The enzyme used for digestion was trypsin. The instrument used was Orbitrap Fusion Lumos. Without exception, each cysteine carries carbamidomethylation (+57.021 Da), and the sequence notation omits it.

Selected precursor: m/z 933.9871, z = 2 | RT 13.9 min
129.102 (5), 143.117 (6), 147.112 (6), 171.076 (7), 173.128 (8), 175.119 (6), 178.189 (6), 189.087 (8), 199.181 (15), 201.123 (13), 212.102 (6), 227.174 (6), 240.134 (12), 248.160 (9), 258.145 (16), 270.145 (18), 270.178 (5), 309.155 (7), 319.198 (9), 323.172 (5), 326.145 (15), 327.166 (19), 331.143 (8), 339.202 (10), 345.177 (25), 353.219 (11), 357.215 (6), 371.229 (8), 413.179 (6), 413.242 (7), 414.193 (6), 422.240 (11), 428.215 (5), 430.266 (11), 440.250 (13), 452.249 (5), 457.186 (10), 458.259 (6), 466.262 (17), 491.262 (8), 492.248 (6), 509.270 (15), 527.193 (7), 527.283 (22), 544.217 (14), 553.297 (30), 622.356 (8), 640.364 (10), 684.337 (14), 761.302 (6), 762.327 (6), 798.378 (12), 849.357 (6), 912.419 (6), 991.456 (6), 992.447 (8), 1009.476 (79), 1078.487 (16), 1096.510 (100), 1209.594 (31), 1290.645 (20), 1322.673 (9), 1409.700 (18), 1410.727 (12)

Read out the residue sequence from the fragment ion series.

Neutral precursor mass: 1865.960 Da, from m/z 933.9871 at charge 2+.

y ions, from the C-terminus, starting at water plus a proton (19.018):
y1 147.112: +128.094 = K
y2 248.160: +101.048 = T
y3 319.198: +71.038 = A
y4 466.262: +147.064 = F
y5 553.297: +87.035 = S
y6 684.337: +131.040 = M
y7 798.378: +114.041 = N
y8 912.419: +114.041 = N
y9 1009.476: +97.057 = P
y10 1096.510: +87.034 = S
y11 1209.594: +113.084 = L/I
y12 1322.673: +113.079 = L/I
y13 1409.700: +87.027 = S
Beyond the last y ion, up to the whole peptide (MH+): 457.27 = an unread stretch

b series, read from the N-terminus, beginning at a proton (1.007):
b2 189.087: +188.080 = a mass that would fit G + M, or S + T
b ion 345.177: +156.090 = a mass that would fit R, or G + V
b ion 458.259: +113.082 = L/I

Combined: <188.080><156.090>LSLLSPNNMSFATK. These steps give only the mass of each gap. L stands for leucine or isoleucine, which have the same mass.

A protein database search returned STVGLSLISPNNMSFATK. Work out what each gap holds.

ST accounts for the 188.080 gap (calc. 188.080).
VG accounts for the 156.090 gap (calc. 156.090).
Total: 1865.956 Da calculated, 1865.960 Da from the precursor.

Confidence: almost certain, 99%
Peaks accounted for: y1-H2O at 129.10, y1 at 147.11, b2-H2O at 171.08, TV-CO internal at 173.13, b2 at 189.09, LI-CO internal at 199.18, TV internal at 201.12, PN internal at 212.10, LI internal at 227.17, TVG-H2O internal at 240.13, y2 at 248.16, TVG internal at 258.15, b3-H2O at 270.15, VGL internal at 270.18, y3 at 319.20, PNN internal at 326.15, b4-H2O at 327.17, b4 at 345.18, VGLS internal at 357.22, TVGL internal at 371.23, SPNN internal at 413.18, a5 at 430.27, b5-H2O at 440.25, PNNM internal at 457.19, b5 at 458.26, y4 at 466.26, b6-H2O at 527.28, PNNMS internal at 544.22, y5 at 553.30, b7-H2O at 640.36, y6 at 684.34, y7 at 798.38, y8 at 912.42, y9-H2O at 991.46, y9-NH3 at 992.45, y9 at 1009.48, y10-H2O at 1078.49, y10 at 1096.51, y11 at 1209.59, y12 at 1322.67, y13 at 1409.70